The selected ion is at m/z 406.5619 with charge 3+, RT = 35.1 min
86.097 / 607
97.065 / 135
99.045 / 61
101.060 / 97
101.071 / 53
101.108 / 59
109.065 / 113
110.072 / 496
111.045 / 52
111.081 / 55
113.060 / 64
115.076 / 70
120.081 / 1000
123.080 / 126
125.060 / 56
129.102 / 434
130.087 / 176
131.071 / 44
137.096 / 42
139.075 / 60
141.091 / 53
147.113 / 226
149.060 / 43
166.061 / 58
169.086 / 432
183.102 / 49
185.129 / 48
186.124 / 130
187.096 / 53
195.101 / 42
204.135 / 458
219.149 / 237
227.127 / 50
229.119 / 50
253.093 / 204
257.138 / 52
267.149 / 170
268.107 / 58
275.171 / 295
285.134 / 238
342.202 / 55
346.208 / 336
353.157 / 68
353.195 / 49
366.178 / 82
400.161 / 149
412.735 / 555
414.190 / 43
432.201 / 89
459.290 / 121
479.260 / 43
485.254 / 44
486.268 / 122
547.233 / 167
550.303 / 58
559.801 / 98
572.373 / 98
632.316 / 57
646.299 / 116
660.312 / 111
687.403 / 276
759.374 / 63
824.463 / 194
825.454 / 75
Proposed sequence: VFFHDIIAAGK
Confidence: 0.99
Elemental formula: C59H88N14O14 | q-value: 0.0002 | Neutral mass: 1216.664 Da
Ions assigned: 147.113 is y(1); 204.135 is y(2); 275.171 is y(3); 346.208 is y(4); 459.290 is y(5); 572.373 is y(6); 687.403 is y(7); 824.463 is y(8); 412.735 is y(8)++; 486.268 is y(9)++; 559.801 is y(10)++; 646.299 is b(5); 129.102 is y(1)-H2O; 130.087 is y(1)-NH3; 186.124 is y(2)-H2O; 219.149 is a(2); 185.129 is internal IA; 229.119 is internal DI; 253.093 is internal HD; 257.138 is internal FH-CO; 285.134 is internal FH; 342.202 is internal DII; 366.178 is internal HDI; 400.161 is internal FHD; 432.201 is internal FFH; 479.260 is internal HDII; 547.233 is internal FFHD; 86.097 is Imm-L/I; 101.108 is Imm-K; 110.072 is Imm-H; 120.081 is Imm-F

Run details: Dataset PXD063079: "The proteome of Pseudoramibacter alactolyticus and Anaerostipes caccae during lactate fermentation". Species in the dataset: Anaerostipes caccae and Pseudoramibacter alactolyticus. Mid-exponential cell pellets lysed by bead beating in deoxycholate/B-PER, TCA precipitation, reduction/alkylation, trypsin digestion, C18 tip cleanup; label-free nanoLC-MS/MS on Q Exactive, C18, positive mode, Top10 DDA. Conditions of this sample: material: cells; time: mid-exponential phase. Proteolysis was carried out with trypsin. Which instrument and fragmentation? Q Exactive and HCD.